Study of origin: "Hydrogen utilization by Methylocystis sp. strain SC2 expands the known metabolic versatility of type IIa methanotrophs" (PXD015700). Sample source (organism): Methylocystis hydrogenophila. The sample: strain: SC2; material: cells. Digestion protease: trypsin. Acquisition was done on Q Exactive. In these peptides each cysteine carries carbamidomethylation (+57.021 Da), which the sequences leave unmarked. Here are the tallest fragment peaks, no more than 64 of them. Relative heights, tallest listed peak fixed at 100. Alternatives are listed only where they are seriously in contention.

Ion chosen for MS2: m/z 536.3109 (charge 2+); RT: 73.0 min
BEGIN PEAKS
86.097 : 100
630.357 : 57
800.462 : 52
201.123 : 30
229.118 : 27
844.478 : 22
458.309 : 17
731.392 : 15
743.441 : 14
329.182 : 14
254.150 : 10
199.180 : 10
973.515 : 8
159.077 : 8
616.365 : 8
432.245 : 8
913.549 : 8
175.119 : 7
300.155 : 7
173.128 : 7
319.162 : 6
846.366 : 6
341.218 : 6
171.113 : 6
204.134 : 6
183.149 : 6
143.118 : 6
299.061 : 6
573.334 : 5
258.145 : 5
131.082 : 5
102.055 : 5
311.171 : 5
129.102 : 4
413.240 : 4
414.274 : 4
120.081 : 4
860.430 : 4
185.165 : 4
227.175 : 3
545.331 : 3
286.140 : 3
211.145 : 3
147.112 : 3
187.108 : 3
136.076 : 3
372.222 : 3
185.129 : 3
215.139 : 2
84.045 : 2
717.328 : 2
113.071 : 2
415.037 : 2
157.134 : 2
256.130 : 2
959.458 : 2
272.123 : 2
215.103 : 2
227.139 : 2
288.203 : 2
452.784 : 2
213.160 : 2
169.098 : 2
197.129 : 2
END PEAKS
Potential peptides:
1. ASLGIGDGLLR (confidence 99%)
Elemental formula: C46H82N14O15; Calculated monoisotopic mass: 1070.6084 Da; Intensity explained: 65%; Bond coverage: 8 of 10; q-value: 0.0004; Neutral mass: 1070.607 Da; Order not shown by the fragments: A1-S2, G8-L9
Fragment matches:
- 86.097: imm L/I
- 630.357: y6+
- 800.462: y8+
- 201.123: internal-SL
- 458.309: y4+
- 743.441: y7+
- 329.182: b4+
- 254.150: b3-H2O+
- 199.180: internal-LL-CO
- 159.077: b2+
- 913.549: y9+
- 175.119: y1+
- 173.128: internal-SL-CO
- 341.218: internal-LGIG
- 171.113: internal-LG
- 143.118: internal-LG-CO
- 573.334: y5+
- 258.145: internal-SLG
- 131.082: a2+
- 311.171: b4-H2O+
- 227.175: internal-LL
- 286.140: internal-IGD
- 372.222: y7++
- 288.203: y2+
Probable second peptide in the scan: VEIDALLDGK, charge 2, m/z 536.80; its peaks: y1+ 147.112, y2+ 204.134, b2+ 229.118, y3+ 319.162, y4+ 432.245, y5+ 545.331, y6+ 616.365, y7+ 731.392, y8+ 844.478, y9+ 973.515